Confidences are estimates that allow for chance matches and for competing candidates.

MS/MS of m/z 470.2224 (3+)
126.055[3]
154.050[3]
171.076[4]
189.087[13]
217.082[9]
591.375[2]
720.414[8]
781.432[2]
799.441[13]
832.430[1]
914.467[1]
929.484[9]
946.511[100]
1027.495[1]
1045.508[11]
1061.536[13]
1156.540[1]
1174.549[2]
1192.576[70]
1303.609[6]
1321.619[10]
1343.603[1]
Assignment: SEMDPEERLRF
ID confidence: confident
PTMs: none
Cleavages seen: 6 of 10
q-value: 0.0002
Protein: Voltage-dependent N-type calcium channel subunit alpha-1B (CACNA1B, Q00975)
Location: 789-799
Protein's organism: Homo sapiens
Measured neutral mass: 1407.645 Da
Residues whose order the peaks leave open: P5-E6, R8-F11
Ion assignments:
189.087,a2
217.082,b2
591.375,y4
720.414,y5
781.432,internal PEERLR
832.430,y6-NH3
929.484,y7-NH3
946.511,y7
1061.536,y8
1192.576,y9
1303.609,y10-H2O
1321.619,y10

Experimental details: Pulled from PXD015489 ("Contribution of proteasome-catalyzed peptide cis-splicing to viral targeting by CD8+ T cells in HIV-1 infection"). Sample: Homo sapiens. The sample: strain: C8166; material: T cell line cells; treatment: uninfected; extract: HLA class I-bound peptides (W6/32 immunoprecipitation). The peptides went into the measurement without being digested by a protease. Data acquired on Orbitrap Fusion Lumos.